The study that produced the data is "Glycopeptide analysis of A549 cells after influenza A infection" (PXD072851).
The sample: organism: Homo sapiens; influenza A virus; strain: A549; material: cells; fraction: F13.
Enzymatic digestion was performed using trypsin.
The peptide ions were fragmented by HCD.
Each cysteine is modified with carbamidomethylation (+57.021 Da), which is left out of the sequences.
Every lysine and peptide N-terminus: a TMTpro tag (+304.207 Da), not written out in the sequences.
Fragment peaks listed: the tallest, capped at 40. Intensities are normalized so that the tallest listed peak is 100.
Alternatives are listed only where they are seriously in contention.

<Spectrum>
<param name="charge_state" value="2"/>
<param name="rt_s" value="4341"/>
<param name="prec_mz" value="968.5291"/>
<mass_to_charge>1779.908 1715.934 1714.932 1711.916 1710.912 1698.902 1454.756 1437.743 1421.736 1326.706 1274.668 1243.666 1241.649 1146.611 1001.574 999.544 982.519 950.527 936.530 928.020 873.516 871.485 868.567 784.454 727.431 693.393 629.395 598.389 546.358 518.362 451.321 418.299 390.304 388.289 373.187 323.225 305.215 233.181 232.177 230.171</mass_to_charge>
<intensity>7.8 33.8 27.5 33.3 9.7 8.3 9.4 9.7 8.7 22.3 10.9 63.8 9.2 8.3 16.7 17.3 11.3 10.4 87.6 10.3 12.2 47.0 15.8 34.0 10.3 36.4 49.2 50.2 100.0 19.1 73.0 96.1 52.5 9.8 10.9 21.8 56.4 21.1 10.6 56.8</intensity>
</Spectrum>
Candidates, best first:
  LQM[Oxidation]PFQSGEFK, confident
Chemical formula: C76[13C]14H140N16[15N]4O24S | Mass error: +0.8 ppm | Observed mass: 1935.044 Da
Fragment ions: 451.321 y1, 598.389 y2, 727.431 y3, 784.454 y4, 871.485 y5, 999.544 y6, 1146.611 y7, 1243.666 y8, 418.299 b1, 546.358 b2, 693.393 b3, 982.519 y6-17, 1326.706 y9-64, 1454.756 y10-64, 629.395 b3-64, 873.516 b5-64, 1001.574 b6-64, 1274.668 b9-64, 1421.736 b10-64, 390.304 a1, 518.362 a2, 936.530 p-64^2, 373.187 internal PFQ, 305.215 tag ion